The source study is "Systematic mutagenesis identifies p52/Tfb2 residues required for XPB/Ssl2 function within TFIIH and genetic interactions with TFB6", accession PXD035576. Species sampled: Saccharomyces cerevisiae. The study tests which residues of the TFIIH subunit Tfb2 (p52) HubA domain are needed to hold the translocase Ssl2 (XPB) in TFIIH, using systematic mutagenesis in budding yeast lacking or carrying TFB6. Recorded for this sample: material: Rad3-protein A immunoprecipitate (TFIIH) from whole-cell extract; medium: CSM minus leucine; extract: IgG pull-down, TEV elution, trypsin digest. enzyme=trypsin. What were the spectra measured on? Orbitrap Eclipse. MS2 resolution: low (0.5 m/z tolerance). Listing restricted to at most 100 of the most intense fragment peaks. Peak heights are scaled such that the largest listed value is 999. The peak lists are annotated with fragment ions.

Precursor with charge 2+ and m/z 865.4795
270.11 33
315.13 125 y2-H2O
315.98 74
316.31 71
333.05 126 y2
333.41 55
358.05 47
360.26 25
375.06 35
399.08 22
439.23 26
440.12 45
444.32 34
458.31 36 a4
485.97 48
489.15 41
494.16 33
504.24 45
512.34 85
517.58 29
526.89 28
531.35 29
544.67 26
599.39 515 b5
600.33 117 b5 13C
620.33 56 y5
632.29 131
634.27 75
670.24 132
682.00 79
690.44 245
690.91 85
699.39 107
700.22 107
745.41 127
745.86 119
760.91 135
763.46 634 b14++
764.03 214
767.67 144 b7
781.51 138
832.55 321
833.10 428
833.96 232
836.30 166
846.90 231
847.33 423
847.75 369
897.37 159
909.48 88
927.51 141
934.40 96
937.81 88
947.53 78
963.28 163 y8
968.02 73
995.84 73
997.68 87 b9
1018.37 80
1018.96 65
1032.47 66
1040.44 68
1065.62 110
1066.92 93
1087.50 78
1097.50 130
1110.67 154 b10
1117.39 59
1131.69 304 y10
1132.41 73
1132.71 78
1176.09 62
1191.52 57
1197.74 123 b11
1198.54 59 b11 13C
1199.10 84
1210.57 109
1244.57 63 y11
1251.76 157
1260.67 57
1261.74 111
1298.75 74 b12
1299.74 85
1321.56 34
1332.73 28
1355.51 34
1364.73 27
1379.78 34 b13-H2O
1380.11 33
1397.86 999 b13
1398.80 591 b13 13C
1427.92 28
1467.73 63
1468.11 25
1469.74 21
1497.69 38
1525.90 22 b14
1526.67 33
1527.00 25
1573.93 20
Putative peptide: KPFLLPATELSTVQW - confident, 98%
Mods: none; Molecular formula: C83H128N18O22; Calculated monoisotopic mass: 1728.9451 Da; Bond coverage: 9 of 14; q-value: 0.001; Observed mass: 1728.944 Da